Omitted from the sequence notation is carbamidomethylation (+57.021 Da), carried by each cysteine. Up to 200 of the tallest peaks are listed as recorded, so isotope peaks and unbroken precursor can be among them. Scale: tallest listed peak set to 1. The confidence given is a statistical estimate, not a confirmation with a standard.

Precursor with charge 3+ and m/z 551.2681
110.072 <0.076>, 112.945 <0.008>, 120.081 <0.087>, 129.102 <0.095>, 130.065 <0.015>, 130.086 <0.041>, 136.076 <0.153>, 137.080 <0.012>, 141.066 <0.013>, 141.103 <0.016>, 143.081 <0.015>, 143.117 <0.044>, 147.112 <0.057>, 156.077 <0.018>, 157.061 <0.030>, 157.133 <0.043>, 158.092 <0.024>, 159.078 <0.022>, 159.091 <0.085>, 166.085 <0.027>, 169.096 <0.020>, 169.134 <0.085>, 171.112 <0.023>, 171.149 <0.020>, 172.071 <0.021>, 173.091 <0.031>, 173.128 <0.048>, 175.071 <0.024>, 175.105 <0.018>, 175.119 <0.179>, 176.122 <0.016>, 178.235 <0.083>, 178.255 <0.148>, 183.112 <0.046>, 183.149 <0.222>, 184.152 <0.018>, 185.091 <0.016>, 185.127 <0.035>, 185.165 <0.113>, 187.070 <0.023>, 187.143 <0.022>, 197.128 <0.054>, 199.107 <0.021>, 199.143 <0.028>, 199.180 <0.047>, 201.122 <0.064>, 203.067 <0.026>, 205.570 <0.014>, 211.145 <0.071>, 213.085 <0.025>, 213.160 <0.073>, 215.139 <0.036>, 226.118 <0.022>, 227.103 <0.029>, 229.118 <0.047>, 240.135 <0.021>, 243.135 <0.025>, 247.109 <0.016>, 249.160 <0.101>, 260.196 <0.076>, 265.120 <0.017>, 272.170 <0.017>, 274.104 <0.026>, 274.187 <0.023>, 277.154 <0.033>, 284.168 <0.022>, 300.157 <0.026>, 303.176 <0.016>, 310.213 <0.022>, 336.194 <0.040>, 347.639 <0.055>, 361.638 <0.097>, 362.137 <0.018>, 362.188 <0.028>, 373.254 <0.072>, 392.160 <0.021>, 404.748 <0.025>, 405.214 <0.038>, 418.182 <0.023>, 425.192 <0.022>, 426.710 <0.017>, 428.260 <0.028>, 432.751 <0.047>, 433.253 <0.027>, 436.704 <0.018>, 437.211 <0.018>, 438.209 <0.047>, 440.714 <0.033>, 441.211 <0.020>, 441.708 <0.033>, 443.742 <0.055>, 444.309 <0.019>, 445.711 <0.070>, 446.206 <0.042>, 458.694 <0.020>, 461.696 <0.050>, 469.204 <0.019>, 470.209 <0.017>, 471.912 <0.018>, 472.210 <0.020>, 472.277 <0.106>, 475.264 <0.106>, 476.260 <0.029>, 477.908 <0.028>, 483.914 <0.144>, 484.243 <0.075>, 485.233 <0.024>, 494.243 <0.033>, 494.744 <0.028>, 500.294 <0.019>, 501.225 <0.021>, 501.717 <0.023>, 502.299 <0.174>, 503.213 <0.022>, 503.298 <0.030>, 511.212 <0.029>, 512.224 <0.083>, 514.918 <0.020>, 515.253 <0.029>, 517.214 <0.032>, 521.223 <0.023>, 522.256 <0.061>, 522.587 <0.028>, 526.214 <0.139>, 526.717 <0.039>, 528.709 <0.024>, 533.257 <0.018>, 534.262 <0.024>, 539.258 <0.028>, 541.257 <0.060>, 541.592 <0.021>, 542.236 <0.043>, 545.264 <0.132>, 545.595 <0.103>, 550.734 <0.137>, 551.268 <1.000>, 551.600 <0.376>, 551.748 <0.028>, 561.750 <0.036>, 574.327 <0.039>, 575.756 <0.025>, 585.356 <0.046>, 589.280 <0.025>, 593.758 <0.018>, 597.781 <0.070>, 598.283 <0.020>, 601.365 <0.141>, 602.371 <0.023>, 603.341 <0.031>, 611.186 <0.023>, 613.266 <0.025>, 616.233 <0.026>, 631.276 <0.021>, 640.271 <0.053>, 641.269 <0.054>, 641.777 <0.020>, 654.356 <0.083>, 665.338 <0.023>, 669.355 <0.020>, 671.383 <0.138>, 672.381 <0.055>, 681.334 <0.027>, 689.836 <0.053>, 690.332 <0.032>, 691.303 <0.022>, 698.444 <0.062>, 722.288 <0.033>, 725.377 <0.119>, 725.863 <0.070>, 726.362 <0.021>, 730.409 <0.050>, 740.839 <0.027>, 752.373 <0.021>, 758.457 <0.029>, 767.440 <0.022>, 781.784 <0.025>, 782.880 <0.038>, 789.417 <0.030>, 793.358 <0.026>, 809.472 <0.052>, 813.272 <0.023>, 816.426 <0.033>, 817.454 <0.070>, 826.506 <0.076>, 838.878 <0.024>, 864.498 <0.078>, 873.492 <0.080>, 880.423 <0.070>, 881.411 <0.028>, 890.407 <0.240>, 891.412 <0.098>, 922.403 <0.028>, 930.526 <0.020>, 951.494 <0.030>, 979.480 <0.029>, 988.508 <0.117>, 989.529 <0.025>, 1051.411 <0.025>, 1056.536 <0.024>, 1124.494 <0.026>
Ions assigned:
158.092,y1-NH3
175.071,a2
175.119,y1
176.122,y1 isotope
203.067,b2
243.135,y4-NH3++
274.104,b3
274.187,y2
373.254,y3
483.914,y13+++
502.299,y4
503.298,y4 isotope
522.256,y14+++
522.587,y14+++ isotope
545.264,parent-H2O+++
545.595,parent-H2O+++ isotope
551.268,parent+++
551.600,parent+++ isotope
589.280,y10-NH3++
597.781,y10++
598.283,y10++ isotope
601.365,y5
602.371,y5 isotope
681.334,y12-NH3++
689.836,y12++
690.332,y12++ isotope
725.377,y13++
730.409,y6
782.880,y14++
817.454,y7
930.526,y8
1051.411,b10
What it could be:
  SDAALPELSEVEVVR + a calcium ion in place of two protons (+37.947 Da) (site open) - 90%
Protein match: Probable glycine dehydrogenase (decarboxylating) subunit 2 (gcvPB, Q2RH49)
Protein's organism: Moorella thermoacetica

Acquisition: Species sampled: Moorella thermoacetica ATCC 39073. Sample conditions: strain: ATCC 39073. The digestion used trypsin. The mass spectrometer used was Orbitrap Fusion Lumos, with HCD as the fragmentation method.